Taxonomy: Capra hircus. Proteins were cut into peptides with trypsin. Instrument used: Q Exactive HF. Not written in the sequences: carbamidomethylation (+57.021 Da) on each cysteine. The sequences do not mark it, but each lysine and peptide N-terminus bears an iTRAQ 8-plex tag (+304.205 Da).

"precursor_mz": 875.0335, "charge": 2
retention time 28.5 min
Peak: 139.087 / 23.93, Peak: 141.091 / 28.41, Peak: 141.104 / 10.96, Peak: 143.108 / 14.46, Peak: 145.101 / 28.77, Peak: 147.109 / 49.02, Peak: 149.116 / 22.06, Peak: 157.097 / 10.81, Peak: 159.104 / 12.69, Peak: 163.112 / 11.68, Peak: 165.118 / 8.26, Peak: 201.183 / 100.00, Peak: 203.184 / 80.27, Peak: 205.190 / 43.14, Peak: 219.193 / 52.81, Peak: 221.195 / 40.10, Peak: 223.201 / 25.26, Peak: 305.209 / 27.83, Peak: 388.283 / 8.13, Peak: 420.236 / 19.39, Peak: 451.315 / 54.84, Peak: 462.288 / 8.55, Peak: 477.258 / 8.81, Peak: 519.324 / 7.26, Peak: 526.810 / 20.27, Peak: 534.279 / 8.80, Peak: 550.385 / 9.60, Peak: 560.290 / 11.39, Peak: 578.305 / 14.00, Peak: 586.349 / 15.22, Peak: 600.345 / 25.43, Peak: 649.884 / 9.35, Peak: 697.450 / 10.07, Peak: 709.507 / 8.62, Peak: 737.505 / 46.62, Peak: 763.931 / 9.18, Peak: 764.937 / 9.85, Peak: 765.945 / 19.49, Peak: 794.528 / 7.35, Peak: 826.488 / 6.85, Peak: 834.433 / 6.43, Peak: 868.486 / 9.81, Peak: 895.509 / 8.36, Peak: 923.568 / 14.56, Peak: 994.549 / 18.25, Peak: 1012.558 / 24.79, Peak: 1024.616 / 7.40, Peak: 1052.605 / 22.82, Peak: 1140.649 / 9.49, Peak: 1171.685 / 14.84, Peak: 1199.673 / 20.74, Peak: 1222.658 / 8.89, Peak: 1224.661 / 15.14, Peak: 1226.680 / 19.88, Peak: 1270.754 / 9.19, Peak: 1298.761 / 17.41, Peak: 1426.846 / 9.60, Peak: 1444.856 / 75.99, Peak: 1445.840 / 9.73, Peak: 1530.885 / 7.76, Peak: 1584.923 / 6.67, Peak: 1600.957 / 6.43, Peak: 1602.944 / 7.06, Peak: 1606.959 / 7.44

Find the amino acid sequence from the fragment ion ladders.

Converting the precursor at m/z 875.0335 (2+) to neutral mass gives 1748.052 Da.

Stepping through the y ions from the C-terminus, beginning from water plus a proton (19.018):
y1 451.315: +432.297 = K(+304.21)
y2 550.385: +99.070 = V
y3 697.450: +147.065 = F
y4 826.488: +129.038 = E
y(n) 1012.558: +186.070 = maybe W, or A + D, or E + G; order not shown
The last y ion falls 736.50 short of MH+, which corresponds to K(+304.21) with the terminal +304.21

The b-ion series, read from the N-terminus, with a start of 1.007 (one proton):
b1 737.505: +736.498 = K(+304.21) with the terminal +304.21
b2 794.528: +57.023 = G
b3 923.568: +129.040 = E
b4 1052.605: +129.037 = E
b5 1199.673: +147.068 = F
Last b -> MH+ - H2O (whole peptide): 531.38 = maybe K(+304.21) + V; order not shown

Result: KGEEFVK, 1748.060 Da (calculated).

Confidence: confident
Peak identities:
451.315 → y1
550.385 → y2
697.450 → y3
826.488 → y4
1012.558 → y6
737.505 → b1
794.528 → b2
923.568 → b3
1052.605 → b4
526.810 → b4(2+)
1199.673 → b5
600.345 → b5(2+)
1298.761 → b6
649.884 → b6(2+)
994.549 → y6-H2O
709.507 → a1
1024.616 → a4
1171.685 → a5
1270.754 → a6
305.209 → cleaved tag